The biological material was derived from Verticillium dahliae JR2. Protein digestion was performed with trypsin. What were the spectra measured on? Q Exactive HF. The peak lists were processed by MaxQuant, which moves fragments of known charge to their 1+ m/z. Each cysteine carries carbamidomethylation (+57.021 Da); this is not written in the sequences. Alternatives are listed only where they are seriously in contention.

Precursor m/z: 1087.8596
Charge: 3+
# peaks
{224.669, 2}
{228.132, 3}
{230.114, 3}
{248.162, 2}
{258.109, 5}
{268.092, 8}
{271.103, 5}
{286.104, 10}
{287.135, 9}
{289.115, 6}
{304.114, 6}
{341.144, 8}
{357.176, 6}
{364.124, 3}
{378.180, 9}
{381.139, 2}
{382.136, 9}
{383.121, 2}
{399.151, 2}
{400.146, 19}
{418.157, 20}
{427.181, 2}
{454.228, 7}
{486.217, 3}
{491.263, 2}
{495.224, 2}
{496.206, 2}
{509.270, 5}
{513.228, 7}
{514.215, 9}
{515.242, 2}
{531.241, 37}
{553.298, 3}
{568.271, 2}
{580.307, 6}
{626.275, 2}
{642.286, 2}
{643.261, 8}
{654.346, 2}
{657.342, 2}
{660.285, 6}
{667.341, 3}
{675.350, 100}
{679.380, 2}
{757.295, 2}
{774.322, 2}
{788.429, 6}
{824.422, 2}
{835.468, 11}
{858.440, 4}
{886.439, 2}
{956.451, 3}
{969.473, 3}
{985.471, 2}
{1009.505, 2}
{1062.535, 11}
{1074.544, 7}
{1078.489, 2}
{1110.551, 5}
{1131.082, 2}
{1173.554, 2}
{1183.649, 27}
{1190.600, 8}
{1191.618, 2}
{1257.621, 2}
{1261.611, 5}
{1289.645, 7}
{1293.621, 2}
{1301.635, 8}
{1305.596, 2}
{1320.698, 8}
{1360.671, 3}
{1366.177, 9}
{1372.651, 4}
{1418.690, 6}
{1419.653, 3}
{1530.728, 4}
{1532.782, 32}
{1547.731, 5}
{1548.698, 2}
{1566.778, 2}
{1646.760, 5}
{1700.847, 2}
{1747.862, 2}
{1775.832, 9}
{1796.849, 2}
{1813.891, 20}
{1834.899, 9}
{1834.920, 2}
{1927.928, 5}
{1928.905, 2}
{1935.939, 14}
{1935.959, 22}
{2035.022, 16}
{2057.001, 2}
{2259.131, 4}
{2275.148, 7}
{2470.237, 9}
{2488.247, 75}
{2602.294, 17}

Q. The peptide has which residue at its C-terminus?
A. The residue is lysine (K).

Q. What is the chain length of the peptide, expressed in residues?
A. Number of residues: 30.

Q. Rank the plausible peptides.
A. [Acetyl]-SSSNLENPDQLVTSTNPDHPANLIPSLCAK (0.99)

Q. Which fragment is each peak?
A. 675.350 (y6), 2488.247 (y23), 531.241 (b5), 1532.782 (y14), 1183.649 (y11), 1935.959 (y18), 418.157 (b4), 400.146 (b4-H2O), 2602.294 (y24), 2035.022 (y19), 286.104 (b3-H2O), 378.180 (y3), 2470.237 (y23-H2O), 1366.177 (y25^2+), 514.215 (b5-NH3), 643.261 (b6-NH3), 341.144 (int ENP), 1301.635 (y24^2+), 1320.698 (y12), 1074.544 (y20^2+), 454.228 (int LENP), 513.228 (b5-H2O), 660.285 (b6), 289.115 (int SSN), 357.176 (int NLE), 1418.690 (y13-NH3), 788.429 (y7), 304.114 (b3), 271.103 (int SSN-H2O), 2259.131 (y21-NH3), 228.132 (int NL), 553.298 (int PDQLV), 757.295 (b7-NH3), 657.342 (y6-H2O), 1566.778 (y29^2+), 774.322 (b7), 491.263 (y4), 654.346 (int PDQLVT), 1747.862 (y16), 1834.920 (y17), 1009.505 (y19-NH3^2+)

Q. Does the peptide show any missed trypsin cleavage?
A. No, none.

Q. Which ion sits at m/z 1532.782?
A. The identity of the m/z 1532.782 peak is y14: the last 14 residues (PDHPANLIPSLCAK), charge 1+.

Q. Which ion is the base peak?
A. The ion y6 gives the peak at m/z 675.350; it corresponds to the last 6 residues (PSLCAK), charge 1+.

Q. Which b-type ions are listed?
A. b3, b4, b5, b6 and b7.